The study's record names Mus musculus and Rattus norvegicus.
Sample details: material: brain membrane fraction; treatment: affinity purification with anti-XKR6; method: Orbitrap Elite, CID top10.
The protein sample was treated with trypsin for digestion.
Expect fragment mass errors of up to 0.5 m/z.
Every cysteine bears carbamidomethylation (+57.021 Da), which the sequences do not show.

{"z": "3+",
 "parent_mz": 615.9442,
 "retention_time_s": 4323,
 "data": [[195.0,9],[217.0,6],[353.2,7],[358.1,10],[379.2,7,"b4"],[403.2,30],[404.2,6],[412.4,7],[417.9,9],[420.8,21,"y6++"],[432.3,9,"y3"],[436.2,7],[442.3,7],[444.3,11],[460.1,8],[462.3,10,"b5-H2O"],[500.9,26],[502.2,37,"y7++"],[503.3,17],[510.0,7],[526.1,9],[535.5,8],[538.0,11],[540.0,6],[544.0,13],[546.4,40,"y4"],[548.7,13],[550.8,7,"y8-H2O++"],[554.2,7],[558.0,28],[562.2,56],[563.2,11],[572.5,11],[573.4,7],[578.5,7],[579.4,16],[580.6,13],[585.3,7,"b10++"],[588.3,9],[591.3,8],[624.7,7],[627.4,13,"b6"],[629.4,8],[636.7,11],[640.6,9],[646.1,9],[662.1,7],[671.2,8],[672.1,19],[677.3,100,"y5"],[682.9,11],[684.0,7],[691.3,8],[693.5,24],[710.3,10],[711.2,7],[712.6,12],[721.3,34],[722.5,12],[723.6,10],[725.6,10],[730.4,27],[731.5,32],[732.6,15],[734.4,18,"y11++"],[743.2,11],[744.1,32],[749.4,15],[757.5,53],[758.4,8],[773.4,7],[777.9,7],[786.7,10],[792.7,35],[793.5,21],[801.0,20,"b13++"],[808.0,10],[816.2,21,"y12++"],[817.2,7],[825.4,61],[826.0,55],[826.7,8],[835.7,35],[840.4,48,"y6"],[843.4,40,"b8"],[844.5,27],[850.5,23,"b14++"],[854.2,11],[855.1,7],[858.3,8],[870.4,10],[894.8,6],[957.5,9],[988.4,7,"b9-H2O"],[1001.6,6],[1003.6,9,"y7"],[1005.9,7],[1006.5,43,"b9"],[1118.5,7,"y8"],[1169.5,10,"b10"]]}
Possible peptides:
#1 ASGYTFTDYYMNWVK, probability 0.99
Modified residues: none
Chemical formula: C87H116N18O25S
Calculated mass: 1844.8080 Da
Mass error: +1.5 ppm
Intensity explained: 30%
Bond coverage: 11 of 14
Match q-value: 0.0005
Stretches of unproven order: A1-G3, T5-F6